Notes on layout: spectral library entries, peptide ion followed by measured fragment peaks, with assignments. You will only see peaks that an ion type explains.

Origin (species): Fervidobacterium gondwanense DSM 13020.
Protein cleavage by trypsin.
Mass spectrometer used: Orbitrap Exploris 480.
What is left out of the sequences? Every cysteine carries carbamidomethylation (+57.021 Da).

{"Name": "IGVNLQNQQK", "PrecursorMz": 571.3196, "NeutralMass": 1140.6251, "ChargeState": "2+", "MZ": [129.103, 171.112, 384.226, 517.271, 628.306, 645.329, 758.417, 872.461, 1028.547], "height": [38, 100, 33, 37, 54, 50, 56, 97, 92], "label": ["y1-H2O", "b2", "b4", "y4", "y5-NH3", "y5", "y6", "y7", "y9"]}
Certainty: 99%

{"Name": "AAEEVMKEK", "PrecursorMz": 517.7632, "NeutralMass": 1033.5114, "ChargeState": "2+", "MZ": [129.102, 130.086, 143.081, 147.113, 173.092, 201.087, 241.082, 258.144, 259.093, 260.143, 272.124, 276.155, 330.130, 386.238, 401.164, 404.250, 437.720, 446.724, 482.246, 488.253, 535.290, 634.358, 745.397, 763.401, 874.429, 892.444, 963.479], "height": [56, 11, 100, 20, 30, 25, 10, 16, 20, 20, 19, 22, 12, 9, 14, 33, 49, 17, 27, 8, 56, 49, 9, 62, 15, 56, 11], "label": ["y1-H2O", "y1-NH3", "b2", "y1", "internal-AE-CO", "internal-AE", "internal-EE-H2O", "y2-H2O", "internal-EE", "internal-MK", "b3", "y2", "internal-AEE", "y3-H2O", "b4", "y3", "y7-H2O++", "y7++", "y8++", "internal-EVMK", "y4", "y5", "y6-H2O", "y6", "y7-H2O", "y7", "y8"]}
Certainty: 99%